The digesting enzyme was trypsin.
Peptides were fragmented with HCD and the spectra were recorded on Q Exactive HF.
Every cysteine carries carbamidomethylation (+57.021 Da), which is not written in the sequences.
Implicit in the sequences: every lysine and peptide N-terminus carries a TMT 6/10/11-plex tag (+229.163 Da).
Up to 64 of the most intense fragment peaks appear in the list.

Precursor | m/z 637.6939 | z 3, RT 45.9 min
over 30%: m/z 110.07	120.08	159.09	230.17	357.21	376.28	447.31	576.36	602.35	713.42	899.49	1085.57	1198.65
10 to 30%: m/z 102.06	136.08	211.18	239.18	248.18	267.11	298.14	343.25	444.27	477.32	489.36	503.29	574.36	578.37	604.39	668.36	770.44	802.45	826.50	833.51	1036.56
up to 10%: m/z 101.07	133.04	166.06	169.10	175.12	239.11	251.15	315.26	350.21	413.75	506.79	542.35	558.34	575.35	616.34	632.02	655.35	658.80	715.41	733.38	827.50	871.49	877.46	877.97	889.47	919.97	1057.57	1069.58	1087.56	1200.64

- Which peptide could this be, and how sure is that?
  LCVPAEWIHEAK (almost certain)

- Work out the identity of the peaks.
  102.06 [immonium E], 110.07 [immonium H], 133.04 [immonium C(cam)], 159.09 [immonium W], 169.10 [PA internal], 230.17 [whole tag], 239.11 [HE-CO internal], 251.15 [IH internal], 267.11 [HE internal], 298.14 [PAE internal], 315.26 [a1], 343.25 [b1], 357.21 [y4++], 376.28 [y1], 413.75 [y5++], 447.31 [y2], 503.29 [b2], 506.79 [y6++], 558.34 [y3-H2O], 574.36 [a3], 576.36 [y3], 602.35 [b3], 632.02 [precursor-NH3+++], 655.35 [y9++], 668.36 [b9++], 713.42 [y4], 770.44 [b5], 826.50 [y5], 871.49 [a6], 899.49 [b6], 1057.57 [a7], 1085.57 [b7], 1198.65 [b8]

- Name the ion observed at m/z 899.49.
  The ion at m/z 899.49 is b6, corresponding to the first 6 residues (LCVPAE), charge 1+.

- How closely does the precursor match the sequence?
  The mass error is +5.7 ppm, as the calculated m/z is 637.6903.

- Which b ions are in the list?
  b1, b2, b3, b5, b6, b7, b8 and b9.